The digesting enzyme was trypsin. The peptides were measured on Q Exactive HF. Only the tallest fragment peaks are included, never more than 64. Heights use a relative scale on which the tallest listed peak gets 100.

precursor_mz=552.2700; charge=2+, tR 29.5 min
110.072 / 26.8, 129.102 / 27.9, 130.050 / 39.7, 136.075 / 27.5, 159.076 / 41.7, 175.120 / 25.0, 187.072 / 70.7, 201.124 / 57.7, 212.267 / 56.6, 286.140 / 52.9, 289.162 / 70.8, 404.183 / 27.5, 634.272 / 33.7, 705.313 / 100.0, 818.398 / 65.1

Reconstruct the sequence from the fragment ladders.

Precursor neutral mass is 1102.525 Da (m/z 552.2700, charge state 2+).

y ions, from the C-terminus, starting at water plus a proton (19.018):
y1 175.120: +156.102 = R
y2 289.162: +114.042 = N
y3 404.183: +115.021 = D
y5 634.272: +230.089 = possibly E + T, or M + V (order not shown)
y6 705.313: +71.041 = A
y7 818.398: +113.085 = L/I
From: last y ion; to: whole peptide (MH+); difference: 285.13 = possibly E + R, or V + W (order not shown)

Start at 1.007 (a proton) and follow the b series from the N-terminus:
b? 187.072: +186.065 = possibly W, or A + D, or E + G (order not shown)
b? 286.140: +99.068 = V

The steps fix {186.065}VLA{230.089}DNR, where a mass stands for residues that they leave open. Read L as L or I.

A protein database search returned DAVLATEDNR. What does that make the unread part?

186.065: DA, 186.064 by calculation
230.089: TE, 230.090 by calculation
The peptide's calculated mass is 1102.525 Da.

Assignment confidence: 99%
Fragment matches: a2 (159.076), y1 (175.120), b2 (187.072), b3 (286.140), y2 (289.162), y3 (404.183), y5 (634.272), y6 (705.313), y7 (818.398)